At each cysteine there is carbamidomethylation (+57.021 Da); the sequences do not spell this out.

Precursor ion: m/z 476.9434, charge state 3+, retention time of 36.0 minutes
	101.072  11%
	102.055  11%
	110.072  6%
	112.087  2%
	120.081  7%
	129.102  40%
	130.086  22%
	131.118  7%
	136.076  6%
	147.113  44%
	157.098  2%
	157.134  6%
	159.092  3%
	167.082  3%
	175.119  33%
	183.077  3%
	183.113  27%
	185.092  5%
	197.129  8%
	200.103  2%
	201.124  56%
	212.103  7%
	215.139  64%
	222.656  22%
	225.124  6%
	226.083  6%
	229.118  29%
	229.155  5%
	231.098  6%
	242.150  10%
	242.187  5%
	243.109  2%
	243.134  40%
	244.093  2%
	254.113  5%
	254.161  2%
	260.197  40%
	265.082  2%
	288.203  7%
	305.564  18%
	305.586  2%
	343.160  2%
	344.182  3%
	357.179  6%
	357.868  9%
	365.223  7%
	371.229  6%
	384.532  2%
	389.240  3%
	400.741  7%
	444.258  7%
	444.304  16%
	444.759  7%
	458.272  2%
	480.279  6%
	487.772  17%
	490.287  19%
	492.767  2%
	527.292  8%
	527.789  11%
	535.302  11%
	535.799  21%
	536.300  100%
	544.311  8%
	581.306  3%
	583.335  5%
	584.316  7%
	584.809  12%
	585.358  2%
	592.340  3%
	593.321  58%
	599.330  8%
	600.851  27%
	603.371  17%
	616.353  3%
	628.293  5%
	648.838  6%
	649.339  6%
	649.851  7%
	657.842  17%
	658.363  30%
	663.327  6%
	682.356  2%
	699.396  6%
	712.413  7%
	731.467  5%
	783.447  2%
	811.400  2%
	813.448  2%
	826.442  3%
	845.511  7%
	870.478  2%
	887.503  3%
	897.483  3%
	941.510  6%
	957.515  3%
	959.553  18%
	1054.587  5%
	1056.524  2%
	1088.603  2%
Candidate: LDLQNNKITEIK
Assignment confidence: 90%
Precursor error: +7.0 ppm
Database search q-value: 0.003
From protein: Decorin (Dcn, P28654)
Order taken from the database: none
Fragment assignments: 101.072: imm(Q) | 102.055: imm(E) | 129.102: y1-H2O | 130.086: y1-NH3 | 147.113: y1 | 201.124: a2 | 229.118: b2 | 242.187: y2-H2O | 260.197: y2 | 344.182: int. ITE | 357.179: int. DLQ | 371.229: y3-H2O | 389.240: y3 | 480.279: y8(2+) | 490.287: y4 | 535.302: y9-H2O(2+) | 535.799: y9-NH3(2+) | 544.311: y9(2+) | 585.358: y5-H2O | 592.340: y10-NH3(2+) | 600.851: y10(2+) | 603.371: y5 | 649.851: y11-NH3(2+) | 658.363: y11(2+) | 731.467: y6 | 826.442: b7 | 845.511: y7 | 959.553: y8

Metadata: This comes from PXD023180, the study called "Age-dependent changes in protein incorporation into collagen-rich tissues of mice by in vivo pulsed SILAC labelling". The sample was taken from Mus musculus. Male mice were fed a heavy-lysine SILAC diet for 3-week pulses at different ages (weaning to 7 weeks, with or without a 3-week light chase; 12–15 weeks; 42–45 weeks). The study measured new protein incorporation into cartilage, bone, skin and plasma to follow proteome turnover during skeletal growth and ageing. Sample details: treatment: pulsed SILAC heavy lysine diet. Digestion protease: trypsin. Tandem mass spectra were obtained by HCD.